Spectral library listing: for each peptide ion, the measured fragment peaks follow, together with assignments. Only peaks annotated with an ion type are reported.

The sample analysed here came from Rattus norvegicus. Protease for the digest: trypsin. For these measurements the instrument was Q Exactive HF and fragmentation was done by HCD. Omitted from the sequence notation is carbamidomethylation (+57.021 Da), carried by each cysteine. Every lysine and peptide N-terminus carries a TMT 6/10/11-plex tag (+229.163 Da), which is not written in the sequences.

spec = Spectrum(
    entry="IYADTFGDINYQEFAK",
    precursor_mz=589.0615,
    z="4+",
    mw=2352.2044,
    peak_list=[(101.072, 7.7, "Q immonium"), (102.056, 4.8, "E immonium"), (120.081, 100.0, "F immonium"), (136.076, 34.3, "Y immonium"), (228.134, 4.8, "internal IN"), (230.171, 29.6, "whole tag"), (250.120, 4.3, "internal NY-CO"), (278.115, 3.4, "internal NY"), (292.131, 3.6, "internal YQ"), (315.259, 5.1, "a1"), (320.124, 5.0, "internal FGD"), (343.255, 17.9, "b1"), (376.276, 57.8, "y1"), (447.314, 41.2, "y2"), (506.321, 11.9, "b2"), (577.356, 10.6, "b3"), (594.383, 27.0, "y3"), (692.384, 34.5, "b4"), (705.414, 4.6, "y4-H2O"), (723.426, 22.8, "y4"), (775.418, 13.2, "b5-H2O"), (793.432, 26.2, "b5"), (834.466, 4.3, "y5-NH3"), (851.482, 8.2, "y5"), (1014.553, 3.4, "y6"), (1112.542, 9.1, "b8")]
)
Confidence in the match: confident

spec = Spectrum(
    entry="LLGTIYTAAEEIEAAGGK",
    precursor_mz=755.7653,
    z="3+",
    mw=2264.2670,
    peak_list=[(102.056, 4.9, "E immonium"), (136.076, 8.6, "Y immonium"), (143.082, 2.4, "internal AA"), (173.093, 3.2, "internal TA"), (197.128, 2.8, "internal TI-H2O"), (201.087, 16.3, "internal AE"), (215.140, 3.5, "internal TI"), (225.125, 2.6, "internal EI-H2O"), (230.171, 8.7, "whole tag"), (241.082, 3.1, "internal EE-H2O"), (243.134, 7.2, "internal EI"), (244.130, 2.4, "internal TAA"), (259.093, 13.4, "internal EE"), (272.124, 4.3, "internal AAE"), (314.171, 2.5, "internal IEA"), (330.130, 9.6, "internal AEE"), (343.255, 2.9, "b1"), (354.165, 2.9, "internal EEI-H2O"), (372.175, 3.4, "internal EEI"), (373.174, 3.5, "internal TAAE"), (376.276, 13.1, "y1"), (401.168, 3.3, "internal AAEE"), (433.298, 29.6, "y2"), (456.339, 2.5, "b2"), (490.319, 100.0, "y3"), (561.357, 47.4, "y4"), (614.409, 8.1, "b4"), (632.392, 32.9, "y5"), (709.484, 2.0, "b5-H2O"), (727.489, 31.0, "b5"), (743.423, 3.2, "y6-H2O"), (761.437, 25.5, "y6"), (874.521, 7.3, "y7"), (890.557, 16.8, "b6"), (973.594, 4.0, "b7-H2O"), (991.604, 13.4, "b7"), (1003.565, 3.1, "y8"), (1044.631, 5.3, "b8-H2O"), (1062.642, 17.1, "b8"), (1133.679, 15.4, "b9"), (1262.722, 8.4, "b10"), (1391.768, 11.6, "b11")]
)
Confidence in the match: confident

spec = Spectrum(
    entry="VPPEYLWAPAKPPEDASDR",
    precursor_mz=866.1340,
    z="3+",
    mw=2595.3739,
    peak_list=[(136.076, 19.5, "Y immonium"), (159.092, 22.7, "W immonium"), (175.119, 44.9, "y1"), (230.171, 91.7, "whole tag"), (301.244, 41.3, "a1"), (329.239, 100.0, "b1"), (448.215, 33.4, "y4"), (526.355, 7.1, "internal PAK"), (563.244, 6.9, "y5"), (600.302, 10.3, "internal PPEYL"), (652.389, 11.0, "b4"), (706.374, 39.4, "y11++"), (741.893, 16.8, "y12++"), (756.724, 30.5, "y18+++"), (815.455, 15.6, "b5"), (834.946, 42.0, "y13++"), (856.002, 23.8, "b11++"), (860.133, 8.6, "parent-H2O+++"), (886.391, 43.6, "y8"), (928.538, 20.2, "b6"), (1075.085, 9.3, "b15++"), (1134.589, 61.6, "y18++"), (1185.651, 10.5, "b8"), (1211.649, 6.7, "b18++"), (1411.735, 29.3, "y11")]
)
Confidence in the match: confident